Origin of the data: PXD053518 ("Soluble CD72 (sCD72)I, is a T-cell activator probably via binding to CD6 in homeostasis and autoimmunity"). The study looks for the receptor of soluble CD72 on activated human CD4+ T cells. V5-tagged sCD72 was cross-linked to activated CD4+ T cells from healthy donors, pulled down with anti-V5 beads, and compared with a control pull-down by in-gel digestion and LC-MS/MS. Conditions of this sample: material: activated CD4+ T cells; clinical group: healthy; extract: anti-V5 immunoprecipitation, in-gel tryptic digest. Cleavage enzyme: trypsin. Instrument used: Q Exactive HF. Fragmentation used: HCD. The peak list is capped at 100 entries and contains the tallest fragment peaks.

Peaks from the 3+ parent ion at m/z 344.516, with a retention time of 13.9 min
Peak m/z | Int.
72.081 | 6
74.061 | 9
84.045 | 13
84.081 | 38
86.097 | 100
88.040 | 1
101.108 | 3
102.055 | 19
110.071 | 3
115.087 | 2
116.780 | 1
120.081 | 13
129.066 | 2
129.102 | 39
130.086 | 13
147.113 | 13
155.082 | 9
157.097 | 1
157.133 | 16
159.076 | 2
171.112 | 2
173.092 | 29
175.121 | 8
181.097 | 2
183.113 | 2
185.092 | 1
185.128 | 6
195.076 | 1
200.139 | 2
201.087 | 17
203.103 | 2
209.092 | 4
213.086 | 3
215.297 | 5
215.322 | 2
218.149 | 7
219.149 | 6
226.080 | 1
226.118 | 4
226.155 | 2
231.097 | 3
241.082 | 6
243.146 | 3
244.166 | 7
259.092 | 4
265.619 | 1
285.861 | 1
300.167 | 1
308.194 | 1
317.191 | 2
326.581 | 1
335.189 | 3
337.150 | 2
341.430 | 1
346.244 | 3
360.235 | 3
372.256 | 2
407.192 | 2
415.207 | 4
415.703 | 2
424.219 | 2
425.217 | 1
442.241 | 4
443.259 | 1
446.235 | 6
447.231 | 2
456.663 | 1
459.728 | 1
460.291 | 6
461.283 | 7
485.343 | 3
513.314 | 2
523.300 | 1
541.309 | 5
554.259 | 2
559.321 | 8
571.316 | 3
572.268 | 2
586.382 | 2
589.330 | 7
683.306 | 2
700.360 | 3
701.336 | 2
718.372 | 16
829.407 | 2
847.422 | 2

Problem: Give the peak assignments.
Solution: 147.113 (y1) | 74.061 (y1++) | 218.149 (y2) | 346.244 (y3) | 460.291 (y4) | 589.330 (y5) | 718.372 (y6) | 847.422 (y7) | 424.219 (y7++) | 459.728 (y8++) | 185.128 (b2) | 129.102 (y1-H2O) | 130.086 (y1-NH3) | 200.139 (y2-H2O) | 443.259 (y4-NH3) | 571.316 (y5-H2O) | 700.360 (y6-H2O) | 701.336 (y6-NH3) | 829.407 (y7-H2O) | 415.207 (y7-H2O++) | 415.703 (y7-NH3++) | 157.133 (a2) | 84.045 (E-H2O immonium) | 84.081 (K-NH3 immonium) | 86.097 (L/I immonium) | 101.108 (K immonium) | 102.055 (E immonium)

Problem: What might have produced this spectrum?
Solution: LAEEENKAK
Conf.: very high